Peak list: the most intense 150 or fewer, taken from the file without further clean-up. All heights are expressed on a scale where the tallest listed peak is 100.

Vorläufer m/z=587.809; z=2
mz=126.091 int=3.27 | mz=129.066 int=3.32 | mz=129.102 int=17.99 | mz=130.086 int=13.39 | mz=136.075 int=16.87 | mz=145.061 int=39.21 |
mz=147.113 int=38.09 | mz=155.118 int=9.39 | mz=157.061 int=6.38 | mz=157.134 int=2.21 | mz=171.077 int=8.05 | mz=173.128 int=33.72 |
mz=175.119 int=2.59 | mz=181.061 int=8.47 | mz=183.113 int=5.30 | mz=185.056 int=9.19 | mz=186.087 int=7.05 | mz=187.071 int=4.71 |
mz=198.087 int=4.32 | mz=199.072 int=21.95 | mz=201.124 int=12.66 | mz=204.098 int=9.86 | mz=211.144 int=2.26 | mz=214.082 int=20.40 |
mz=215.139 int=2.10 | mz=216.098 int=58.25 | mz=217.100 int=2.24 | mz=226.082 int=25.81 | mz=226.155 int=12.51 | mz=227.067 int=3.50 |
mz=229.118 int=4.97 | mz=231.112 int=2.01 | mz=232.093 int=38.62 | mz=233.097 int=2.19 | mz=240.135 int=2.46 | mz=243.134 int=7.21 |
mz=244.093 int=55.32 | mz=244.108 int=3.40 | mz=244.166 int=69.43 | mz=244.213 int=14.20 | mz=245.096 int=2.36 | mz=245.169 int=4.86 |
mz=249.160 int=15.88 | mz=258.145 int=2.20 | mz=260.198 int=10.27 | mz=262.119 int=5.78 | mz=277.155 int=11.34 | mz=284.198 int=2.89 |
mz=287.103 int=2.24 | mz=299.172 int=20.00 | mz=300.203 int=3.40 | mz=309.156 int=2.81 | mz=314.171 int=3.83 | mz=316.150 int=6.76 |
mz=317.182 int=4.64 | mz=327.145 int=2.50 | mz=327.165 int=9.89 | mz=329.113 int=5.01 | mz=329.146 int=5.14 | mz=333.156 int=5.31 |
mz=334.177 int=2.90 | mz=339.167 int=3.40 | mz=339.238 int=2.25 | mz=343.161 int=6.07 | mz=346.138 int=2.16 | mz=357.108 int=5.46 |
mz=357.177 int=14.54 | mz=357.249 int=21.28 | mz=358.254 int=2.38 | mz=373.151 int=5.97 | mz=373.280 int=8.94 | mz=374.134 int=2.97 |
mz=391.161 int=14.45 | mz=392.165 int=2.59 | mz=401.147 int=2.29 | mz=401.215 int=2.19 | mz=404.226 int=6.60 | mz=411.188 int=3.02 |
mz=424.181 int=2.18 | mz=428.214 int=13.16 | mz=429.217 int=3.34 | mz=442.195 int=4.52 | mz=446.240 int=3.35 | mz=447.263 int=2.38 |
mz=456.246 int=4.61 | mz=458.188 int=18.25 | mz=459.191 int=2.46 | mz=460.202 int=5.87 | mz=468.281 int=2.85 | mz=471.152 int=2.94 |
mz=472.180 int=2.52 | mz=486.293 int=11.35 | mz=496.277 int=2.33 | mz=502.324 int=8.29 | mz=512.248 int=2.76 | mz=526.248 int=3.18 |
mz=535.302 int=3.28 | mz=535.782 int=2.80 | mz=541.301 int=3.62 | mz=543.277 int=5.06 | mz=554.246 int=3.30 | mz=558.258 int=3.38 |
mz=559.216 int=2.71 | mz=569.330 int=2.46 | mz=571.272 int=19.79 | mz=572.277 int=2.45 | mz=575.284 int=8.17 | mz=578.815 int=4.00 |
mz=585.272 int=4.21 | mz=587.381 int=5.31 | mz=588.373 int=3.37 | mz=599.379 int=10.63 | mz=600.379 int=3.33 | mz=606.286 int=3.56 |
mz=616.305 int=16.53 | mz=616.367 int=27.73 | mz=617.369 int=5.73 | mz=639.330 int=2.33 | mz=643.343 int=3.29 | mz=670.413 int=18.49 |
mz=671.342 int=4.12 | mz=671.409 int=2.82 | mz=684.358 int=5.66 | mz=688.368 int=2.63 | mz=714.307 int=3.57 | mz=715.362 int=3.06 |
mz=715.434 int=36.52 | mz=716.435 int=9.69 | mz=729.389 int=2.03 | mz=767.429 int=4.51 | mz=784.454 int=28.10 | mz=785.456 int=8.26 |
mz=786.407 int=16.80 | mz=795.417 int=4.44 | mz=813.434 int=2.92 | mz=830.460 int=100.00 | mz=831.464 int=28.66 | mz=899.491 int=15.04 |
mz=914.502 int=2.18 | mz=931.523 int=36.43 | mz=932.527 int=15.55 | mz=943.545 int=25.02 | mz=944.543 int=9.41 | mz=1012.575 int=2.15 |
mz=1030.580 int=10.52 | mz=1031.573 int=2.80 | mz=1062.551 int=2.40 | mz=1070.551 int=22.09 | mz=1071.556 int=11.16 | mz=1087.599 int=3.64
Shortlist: {"NEFNALELPK": "99%"}
PTMs: none
Elemental formula: C53H83N13O17
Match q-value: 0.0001
Source protein: Rho GDP exchange inhibitor, putative (EHI_147570, C4M6L6)
Location: 122-131
Taxon: Entamoeba histolytica
Assignments: y1-H2O 129.102, y1-NH3 130.086, y1 147.113, a2 216.098, a2 isotope 217.100, b2-H2O 226.082, y2-H2O 226.155, b2-NH3 227.067, b2 244.093, y2 244.166, y2 isotope 245.169, int NAL 299.172, int ALE 314.171, int FNA 333.156, y3-H2O 339.238, y3 357.249, y3 isotope 358.254, b3-H2O 373.151, b3-NH3 374.134, b3 391.161, b3 isotope 392.165, int NALE 428.214, int NALE isotope 429.217, int FNAL 446.240, y4-H2O 468.281, y4 486.293, b5-NH3 559.216, y5 599.379, y5 isotope 600.379, y6 670.413, y7-NH3 767.429, y7 784.454, y7 isotope 785.456, y8-NH3 914.502, y8 931.523, y8 isotope 932.527

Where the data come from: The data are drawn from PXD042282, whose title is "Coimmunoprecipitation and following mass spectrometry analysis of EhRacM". The biological material was derived from Entamoeba histolytica HM-1:IMSS. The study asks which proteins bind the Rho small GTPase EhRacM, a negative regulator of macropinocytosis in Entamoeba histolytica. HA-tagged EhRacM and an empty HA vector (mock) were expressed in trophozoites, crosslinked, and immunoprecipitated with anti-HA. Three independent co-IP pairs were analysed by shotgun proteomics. Recorded for this sample: strain: HM-1:IMSS; material: trophozoites; genotype: empty vector (pEhEx-HA mock); treatment: DSP crosslinking; medium: BIS medium; extract: anti-HA co-immunoprecipitation eluate. enzyme=trypsin. MS instrument: Orbitrap Fusion Lumos.